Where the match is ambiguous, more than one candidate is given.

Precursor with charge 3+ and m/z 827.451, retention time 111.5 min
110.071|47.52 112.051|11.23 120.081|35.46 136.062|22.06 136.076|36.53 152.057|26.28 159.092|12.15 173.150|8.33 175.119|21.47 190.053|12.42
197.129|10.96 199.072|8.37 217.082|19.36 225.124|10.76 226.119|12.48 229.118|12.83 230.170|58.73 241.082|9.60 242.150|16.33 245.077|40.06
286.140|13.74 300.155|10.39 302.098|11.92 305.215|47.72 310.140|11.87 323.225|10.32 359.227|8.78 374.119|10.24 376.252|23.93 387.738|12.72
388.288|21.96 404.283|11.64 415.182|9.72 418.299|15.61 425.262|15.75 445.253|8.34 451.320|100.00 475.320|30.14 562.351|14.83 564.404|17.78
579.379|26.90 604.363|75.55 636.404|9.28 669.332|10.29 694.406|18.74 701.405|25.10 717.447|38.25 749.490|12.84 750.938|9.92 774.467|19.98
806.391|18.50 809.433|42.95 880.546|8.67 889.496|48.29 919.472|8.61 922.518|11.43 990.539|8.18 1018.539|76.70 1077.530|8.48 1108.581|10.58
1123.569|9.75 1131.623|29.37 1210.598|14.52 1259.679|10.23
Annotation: 217.082 -> internal-DE-CO | 229.118 -> internal-VE | 242.150 -> internal-LQ | 245.077 -> internal-DE | 286.140 -> internal-LGD | 300.155 -> internal-ELG | 302.098 -> internal-GDE | 305.215 -> cleaved tag | 376.252 -> b1 | 415.182 -> internal-ELGD | 451.320 -> y1 | 475.320 -> b2 | 562.351 -> y2-NH3 | 579.379 -> y2 | 604.363 -> b3 | 694.406 -> y3 | 717.447 -> b4 | 774.467 -> b5 | 809.433 -> y4 | 889.496 -> b6 | 922.518 -> y5 | 990.539 -> a7 | 1018.539 -> b7 | 1108.581 -> y7 | 1131.623 -> b8 | 1259.679 -> b9
Match: (tmtpro)-AVELGDELQIDAIDDQK(tmtpro)
Estimated confidence: almost certain, 99%
Modifications: a TMTpro tag on the N-terminus and a TMTpro tag on K17 | Formula: C95[13C]14H180N22[15N]4O38 | Explained intensity: 55% | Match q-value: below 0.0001 | Species: Homo sapiens | Neutral mass: 2479.331 Da | Stretches of unproven order: D11-A12

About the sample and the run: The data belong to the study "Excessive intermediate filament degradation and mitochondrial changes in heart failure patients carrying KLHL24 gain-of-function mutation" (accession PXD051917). Organism(s): Homo sapiens. The protein sample was treated with trypsin for digestion. MS instrument: Orbitrap Exploris 480 | fragmentation: HCD.